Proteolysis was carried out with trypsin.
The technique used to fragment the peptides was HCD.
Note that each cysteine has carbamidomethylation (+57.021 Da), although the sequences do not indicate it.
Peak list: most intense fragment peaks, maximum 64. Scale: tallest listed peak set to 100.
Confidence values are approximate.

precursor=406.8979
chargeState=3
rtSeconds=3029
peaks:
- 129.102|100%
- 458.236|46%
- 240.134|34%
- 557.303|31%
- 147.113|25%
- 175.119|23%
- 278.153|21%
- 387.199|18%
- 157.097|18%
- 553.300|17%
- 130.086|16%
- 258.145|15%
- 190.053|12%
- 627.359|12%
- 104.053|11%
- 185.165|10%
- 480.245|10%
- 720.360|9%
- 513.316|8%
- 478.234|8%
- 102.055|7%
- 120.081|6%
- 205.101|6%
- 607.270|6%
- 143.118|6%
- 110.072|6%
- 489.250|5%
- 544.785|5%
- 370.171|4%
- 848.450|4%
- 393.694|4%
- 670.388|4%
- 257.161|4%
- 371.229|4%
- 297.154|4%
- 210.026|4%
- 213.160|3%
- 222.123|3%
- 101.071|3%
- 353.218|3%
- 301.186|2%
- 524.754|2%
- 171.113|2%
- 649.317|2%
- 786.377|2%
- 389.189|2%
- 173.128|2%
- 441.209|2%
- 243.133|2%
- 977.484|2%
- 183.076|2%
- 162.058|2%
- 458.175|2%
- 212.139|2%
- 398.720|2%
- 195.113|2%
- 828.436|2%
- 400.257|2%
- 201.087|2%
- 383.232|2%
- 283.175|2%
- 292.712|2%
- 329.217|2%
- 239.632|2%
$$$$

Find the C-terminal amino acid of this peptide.
Lysine, written K.

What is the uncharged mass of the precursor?
From (m/z − 1.00728) × 3 we get 1217.672 Da.

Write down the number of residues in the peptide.
Its length is 10 residues.

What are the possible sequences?
LKEKLEAEMK
Confidence in the match: almost certain

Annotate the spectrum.
Imm-E 102.055
Imm-M 104.053
y1-18 129.102
y1-17 130.086
y1 147.113
y2 278.153
b3-18 353.218
b3 371.229
y3-18 389.189
y4 478.234
y8-18^2 480.245
y8^2 489.250
y9-17^2 544.785
y9^2 553.300
y5 607.270
y6 720.360
y7 848.450

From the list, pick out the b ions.
b3.

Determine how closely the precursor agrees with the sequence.
The theoretical value, m/z 406.8969, yields a relative error of +2.4 ppm.

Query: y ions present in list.
y1, y2, y4, y5, y6, y7, y8 and y9.

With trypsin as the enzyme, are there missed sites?
Count: 2. Location: after K2 and K4.